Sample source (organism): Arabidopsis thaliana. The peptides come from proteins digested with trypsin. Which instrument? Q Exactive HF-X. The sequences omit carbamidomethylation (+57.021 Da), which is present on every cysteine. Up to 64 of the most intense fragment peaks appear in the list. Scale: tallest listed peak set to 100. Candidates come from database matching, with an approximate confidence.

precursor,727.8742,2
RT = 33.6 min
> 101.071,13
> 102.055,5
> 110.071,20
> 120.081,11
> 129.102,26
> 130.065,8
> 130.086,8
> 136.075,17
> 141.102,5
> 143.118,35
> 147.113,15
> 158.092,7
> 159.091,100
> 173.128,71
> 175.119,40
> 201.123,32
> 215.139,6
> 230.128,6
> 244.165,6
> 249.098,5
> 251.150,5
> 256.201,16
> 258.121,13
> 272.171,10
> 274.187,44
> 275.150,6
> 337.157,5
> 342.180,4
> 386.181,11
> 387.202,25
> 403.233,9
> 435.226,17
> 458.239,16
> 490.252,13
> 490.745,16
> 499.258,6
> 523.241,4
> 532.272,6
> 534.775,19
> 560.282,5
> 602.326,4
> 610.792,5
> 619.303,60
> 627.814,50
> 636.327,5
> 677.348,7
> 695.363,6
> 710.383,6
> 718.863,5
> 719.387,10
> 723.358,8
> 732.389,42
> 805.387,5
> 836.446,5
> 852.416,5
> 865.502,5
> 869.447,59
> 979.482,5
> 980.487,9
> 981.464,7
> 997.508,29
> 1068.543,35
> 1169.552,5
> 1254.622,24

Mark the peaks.
Imm-Q = 101.071, Imm-E = 102.055, Imm-H = 110.071, y1-NH3 = 158.092, Imm-W = 159.091, a2 = 173.128, y1 = 175.119, b2 = 201.123, internal WA-CO = 230.128, internal HL = 251.150, internal WA = 258.121, y2 = 274.187, internal WAQ = 386.181, b3 = 387.202, y3 = 403.233, y7^2 = 435.226, b4 = 458.239, y8-H2O^2 = 490.252, y8-NH3^2 = 490.745, y8^2 = 499.258, internal WAQH = 523.241, y4 = 532.272, y9^2 = 534.775, y5 = 619.303, y10^2 = 627.814, y11^2 = 677.348, a6 = 695.363, p-H2O^2 = 718.863, b6 = 723.358, y6 = 732.389, b7 = 836.446, y7-NH3 = 852.416, y7 = 869.447, y8-NH3 = 980.487, y8 = 997.508, y9 = 1068.543, y10 = 1254.622

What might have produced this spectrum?
1. TVWAQHLSEEVR, 99%